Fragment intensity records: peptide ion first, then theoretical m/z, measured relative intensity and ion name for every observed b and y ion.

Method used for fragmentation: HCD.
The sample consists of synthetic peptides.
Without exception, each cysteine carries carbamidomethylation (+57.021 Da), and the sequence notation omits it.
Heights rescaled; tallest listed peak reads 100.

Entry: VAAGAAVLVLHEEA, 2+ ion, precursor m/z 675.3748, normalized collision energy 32
1250.674	9 y13;
1179.637	32 y12;
1108.600	27 y11;
1051.578	11 y10;
980.541	36 y9;
909.504	42 y8;
810.436	49 y7;
697.352	34 y6;
653.398	6 b8;
630.851	13 b13++;
598.283	47 y5;
540.314	13 b7;
485.199	79 y4;
441.246	26 b6;
370.208	40 b5;
299.171	34 b4;
242.150	25 b3;
171.113	100 b2

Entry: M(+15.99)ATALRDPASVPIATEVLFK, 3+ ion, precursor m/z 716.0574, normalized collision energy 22
1203.698	2 y11;
1129.567	38 b11;
1116.666	1 y10;
1030.499	8 b10;
1017.598	66 y9;
1000.065	1 y19++;
964.546	5 y18++;
943.467	4 b9;
926.995	1 b18++;
920.545	6 y8;
914.022	3 y17++;
870.453	1 b17++;
821.962	1 y15++;
820.919	1 b16++;
807.461	12 y7;
775.377	2 b7;
756.398	1 b15++;
736.424	5 y6;
705.874	1 b14++;
686.398	1 y13++;
670.356	2 b13++;
660.350	1 b6;
635.376	1 y5;
613.814	3 b12++;
565.287	9 b11++;
558.837	5 y10++;
515.753	18 b10++;
509.303	100 y9++;
506.334	1 y4;
504.249	1 b5;
472.237	8 b9++;
436.718	1 b8++;
407.265	1 y3;
391.165	1 b4;
388.192	1 b7++;
320.127	1 b3;
294.181	2 y2;
219.080	5 b2;
147.113	1 y1

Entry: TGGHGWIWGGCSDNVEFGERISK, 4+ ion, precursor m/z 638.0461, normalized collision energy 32
1380.675	4 y12;
1293.643	5 y11;
1178.616	10 y10;
1064.573	10 y9;
1009.464	4 b10;
965.505	47 y8;
952.442	3 b9;
920.918	18 y16++;
895.421	12 b8;
836.462	43 y7;
827.878	100 y15++;
799.367	33 y14++;
770.857	20 y13++;
709.342	94 b7;
690.841	49 y12++;
689.394	37 y6;
647.325	11 y11++;
632.373	4 y5;
596.258	59 b6;
589.812	12 y10++;
532.790	5 y9++;
514.240	8 y13+++;
503.330	9 y4;
483.256	5 y8++;
476.725	8 b9++;
448.214	13 b8++;
418.735	8 y7++;
410.178	12 b5;
353.157	9 b4;
347.229	3 y3;
298.632	5 b6++;
234.145	11 y2;
147.113	10 y1

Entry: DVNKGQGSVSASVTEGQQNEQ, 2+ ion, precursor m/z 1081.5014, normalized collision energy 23
1520.682	7 y15;
1459.702	17 b15;
1376.629	7 y13;
1330.660	13 b14;
1277.560	33 y12;
1229.612	63 b13;
1190.528	14 y11;
1130.544	18 b12;
1119.491	41 y10;
1043.512	52 b11;
1032.459	21 y9;
1008.467	67 b20++;
974.454	32 y19++;
972.474	22 b10;
943.946	19 b19++;
933.391	100 y8;
917.432	9 y18++;
886.924	6 b18++;
885.442	62 b9;
832.343	32 y7;
786.374	15 b8;
730.355	4 b15++;
703.301	53 y6;
699.342	10 b7;
646.279	9 y5;
642.321	39 b6;
518.221	37 y4;
514.262	6 b5;
457.241	7 b4;
390.162	30 y3;
329.146	4 b3;
276.119	11 y2;
215.103	4 b2;
147.076	13 y1

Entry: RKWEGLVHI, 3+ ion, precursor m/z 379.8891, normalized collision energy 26
869.499	55 b7;
770.431	46 b6;
667.377	19 y6;
657.347	11 b5;
600.325	14 b4;
538.335	66 y5;
503.783	100 b8++;
471.283	15 b3;
435.253	58 b7++;
385.719	22 b6++;
368.229	29 y3;
329.177	10 b5++;
300.666	17 b4++;
285.203	22 b2;
269.161	87 y2;
241.160	7 y4++;
236.145	21 b3++;
132.102	52 y1

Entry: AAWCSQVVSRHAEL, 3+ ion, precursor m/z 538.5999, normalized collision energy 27
1125.601	6 y10;
1038.569	3 y9;
910.510	10 y8;
811.442	17 y7;
771.878	19 y13++;
741.849	2 b13++;
736.359	100 y12++;
712.374	17 y6;
677.328	1 b12++;
643.320	98 y11++;
641.809	2 b11++;
625.342	2 y5;
563.304	34 y10++;
519.788	6 y9++;
489.191	2 b4;
469.241	3 y4;
455.759	2 y8++;
406.225	2 y7++;
332.182	1 y3;
329.161	5 b3;
143.081	24 b2;
132.102	5 y1

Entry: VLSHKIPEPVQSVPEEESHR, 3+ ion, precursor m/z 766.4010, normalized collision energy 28
1414.805	3 b13;
1315.737	1 b12;
1228.705	1 b11;
1197.549	8 y10;
1100.646	5 b10;
1069.491	12 y9;
1043.022	2 y18++;
999.506	1 y17++;
982.459	5 y8;
930.976	2 y16++;
904.525	7 b8;
883.390	100 y7;
866.929	2 y15++;
810.387	6 y14++;
786.338	2 y6;
707.906	17 b13++;
697.339	5 y12++;
678.430	9 b6;
658.372	14 b12++;
657.295	3 y5;
614.856	12 b11++;
599.278	3 y10++;
565.346	4 b5;
550.827	8 b10++;
535.249	1 y9++;
528.253	2 y4;
501.293	4 b9++;
491.733	3 y8++;
452.766	2 b8++;
442.199	25 y7++;
437.251	2 b4;
399.210	2 y3;
213.160	2 b2;
175.119	2 y1

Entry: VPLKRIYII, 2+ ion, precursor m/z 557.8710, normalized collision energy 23
918.614	14 y7;
870.556	5 b7;
805.529	6 y6;
707.493	4 b6;
677.434	5 y5;
508.337	100 y8++;
492.324	57 b8++;
459.810	5 y7++;
435.782	11 b7++;
310.213	4 b3;
245.186	8 y2;
197.128	7 b2;
132.102	7 y1

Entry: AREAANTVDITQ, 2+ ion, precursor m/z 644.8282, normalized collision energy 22
1142.580	38 b11;
1061.511	1 y10;
1041.532	74 b10;
928.448	30 b9;
861.431	1 y8;
813.421	30 b8;
790.394	2 y7;
714.353	6 b7;
676.351	3 y6;
613.305	6 b6;
575.304	3 y5;
571.794	37 b11++;
521.270	16 b10++;
499.262	4 b5;
476.235	16 y4;
464.728	18 b9++;
428.225	2 b4;
407.214	2 b8++;
361.208	7 y3;
357.680	1 b7++;
357.188	1 b3;
248.124	100 y2;
228.146	1 b2;
147.076	47 y1

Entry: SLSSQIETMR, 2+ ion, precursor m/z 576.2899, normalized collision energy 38
951.456	100 y8;
864.424	37 y7;
846.420	2 b8;
777.392	20 y6;
649.334	47 y5;
536.250	39 y4;
407.207	26 y3;
389.200	1 y6++;
306.159	7 y2;
288.155	7 b3;
201.123	44 b2;
175.119	24 y1

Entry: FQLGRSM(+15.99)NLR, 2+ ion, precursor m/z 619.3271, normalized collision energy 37
689.373	4 b6;
636.313	7 y5;
602.341	12 b5;
402.246	8 y3;
389.218	6 b3;
288.203	13 y2;
276.134	95 b2;
175.119	100 y1

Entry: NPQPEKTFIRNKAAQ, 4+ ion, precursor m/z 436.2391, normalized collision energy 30
1176.685	1 y10;
1048.590	2 y9;
947.542	2 y8;
800.474	1 y7;
701.894	36 y12++;
687.390	1 y6;
653.367	9 y11++;
588.846	16 y10++;
543.302	9 y14+++;
532.627	1 b14+++;
531.289	1 y5;
524.799	29 y9++;
485.269	1 b12+++;
474.275	24 y8++;
468.265	100 y12+++;
435.914	2 y11+++;
404.556	1 b10+++;
400.741	11 y7++;
392.900	2 y10+++;
350.201	3 y9+++;
344.198	3 y6++;
340.162	2 b3;
316.519	1 y8+++;
289.151	1 y3;
266.148	1 y5++;
218.114	7 y2;
212.103	1 b2;
147.076	25 y1

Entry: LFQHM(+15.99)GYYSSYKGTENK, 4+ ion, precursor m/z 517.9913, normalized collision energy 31
926.458	7 y8;
840.870	15 y14++;
839.426	8 y7;
772.340	18 y13++;
698.823	27 y12++;
676.362	20 y6;
652.625	100 y16+++;
641.617	11 b16+++;
603.603	13 b15+++;
603.602	13 y15+++;
588.780	27 y10++;
560.916	41 y14+++;
548.267	46 y5;
507.249	36 y9++;
491.246	8 y4;
463.733	8 y8++;
420.217	7 y7++;
338.685	11 y6++;
261.160	51 b2;
261.156	51 y2;
147.113	40 y1;
131.081	10 y2++

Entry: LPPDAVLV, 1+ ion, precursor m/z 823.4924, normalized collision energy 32
710.408	88 y7;
706.413	31 b7;
613.356	10 y6;
593.329	100 b6;
494.261	29 b5;
423.224	9 b4;
308.197	1 b3;
231.170	2 y2;
211.144	29 b2